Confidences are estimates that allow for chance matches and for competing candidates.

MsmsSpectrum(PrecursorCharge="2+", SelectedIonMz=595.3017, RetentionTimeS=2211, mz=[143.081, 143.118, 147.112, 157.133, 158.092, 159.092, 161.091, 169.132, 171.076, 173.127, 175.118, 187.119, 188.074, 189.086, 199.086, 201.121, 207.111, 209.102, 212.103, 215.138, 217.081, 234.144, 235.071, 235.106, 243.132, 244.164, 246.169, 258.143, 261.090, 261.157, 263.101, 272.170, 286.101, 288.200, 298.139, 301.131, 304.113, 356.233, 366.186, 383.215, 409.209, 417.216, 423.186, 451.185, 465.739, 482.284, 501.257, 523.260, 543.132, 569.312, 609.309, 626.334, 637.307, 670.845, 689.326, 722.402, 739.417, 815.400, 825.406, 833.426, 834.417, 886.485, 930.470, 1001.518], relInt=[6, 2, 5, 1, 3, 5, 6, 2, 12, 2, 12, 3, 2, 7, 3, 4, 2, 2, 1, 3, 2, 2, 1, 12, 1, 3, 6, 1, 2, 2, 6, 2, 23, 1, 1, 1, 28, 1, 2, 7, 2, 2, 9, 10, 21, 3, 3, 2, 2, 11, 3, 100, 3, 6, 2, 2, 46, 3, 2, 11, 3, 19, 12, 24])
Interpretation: STDFLGSVHAR (prob. 99%)
Mods: none
Formula: C51H80N16O17
Explained intensity: 72%
Order not fixed by the main ion series: S1-T2, H9-A10
Marked peaks: {"158.092": "y1-NH3", "161.091": "a2", "171.076": "b2-H2O", "175.118": "y1", "189.086": "b2", "209.102": "int HA", "217.081": "int TD", "235.106": "int DF-CO", "258.143": "int LGS", "261.157": "int FL", "263.101": "int DF", "286.101": "b3-H2O", "304.113": "b3", "366.186": "y3-NH3", "383.215": "y3", "423.186": "a4", "451.185": "b4", "482.284": "y4", "501.257": "y9(2+)", "569.312": "y5", "609.309": "y6-NH3", "626.334": "y6", "739.417": "y7", "886.485": "y8", "1001.518": "y9"}

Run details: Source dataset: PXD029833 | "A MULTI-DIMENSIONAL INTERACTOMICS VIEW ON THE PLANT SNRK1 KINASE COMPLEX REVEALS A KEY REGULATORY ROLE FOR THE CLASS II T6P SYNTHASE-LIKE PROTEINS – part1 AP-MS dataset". Sample: Arabidopsis thaliana. The enzyme used for digestion was trypsin.